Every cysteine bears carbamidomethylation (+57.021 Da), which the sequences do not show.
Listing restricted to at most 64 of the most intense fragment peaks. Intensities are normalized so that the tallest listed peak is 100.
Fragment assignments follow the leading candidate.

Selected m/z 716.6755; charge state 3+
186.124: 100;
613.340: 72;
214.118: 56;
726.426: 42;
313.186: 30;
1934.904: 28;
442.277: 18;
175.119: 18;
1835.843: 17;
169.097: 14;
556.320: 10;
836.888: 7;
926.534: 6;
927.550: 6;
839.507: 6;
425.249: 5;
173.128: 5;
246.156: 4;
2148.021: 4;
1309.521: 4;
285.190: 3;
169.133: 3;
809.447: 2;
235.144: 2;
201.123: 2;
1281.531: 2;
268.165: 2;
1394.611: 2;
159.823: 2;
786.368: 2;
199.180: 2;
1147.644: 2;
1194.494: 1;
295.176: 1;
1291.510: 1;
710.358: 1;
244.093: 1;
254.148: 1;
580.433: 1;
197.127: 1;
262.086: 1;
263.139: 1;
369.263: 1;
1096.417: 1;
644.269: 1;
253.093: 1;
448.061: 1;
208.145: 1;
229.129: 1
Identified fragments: y1 = 175.12, y2 = 246.16, y4 = 442.28, y5 = 556.32, y6 = 613.34, y7 = 726.43, y8 = 839.51, y9 = 926.53, y14++ = 786.37, y15++ = 836.89, y16 = 1835.84, y17 = 1934.90, b2 = 214.12, b3 = 313.19, b11 = 1309.52, y2-NH3 = 229.13, y4-NH3 = 425.25, b3-H2O = 295.18, b11-H2O = 1291.51, a2 = 186.12, a3 = 285.19, prec = 2148.02, int. PV-CO = 169.13, int. SL-CO = 173.13, int. PV = 197.13, int. SL = 201.12, int. VY-CO = 235.14, int. TC = 262.09, int. VY = 263.14, int. PVA = 268.17
Rank 1: NVVYTCNEGYSLIGNPVAR, carrying a sodium ion in place of a proton (+21.982 Da) at an undetermined site
Certainty: 90%
From protein: Complement component C7 (C7, P10643)
Position in protein: 594-612
Species: Homo sapiens

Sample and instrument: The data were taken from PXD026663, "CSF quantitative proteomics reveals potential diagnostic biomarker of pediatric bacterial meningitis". This one is from Homo sapiens. Sample conditions: material: cerebrospinal fluid. Protein digestion was performed with trypsin. Run on Q Exactive. Processing: isotope clusters collapsed and converted to charge 1; other peaks left as measured.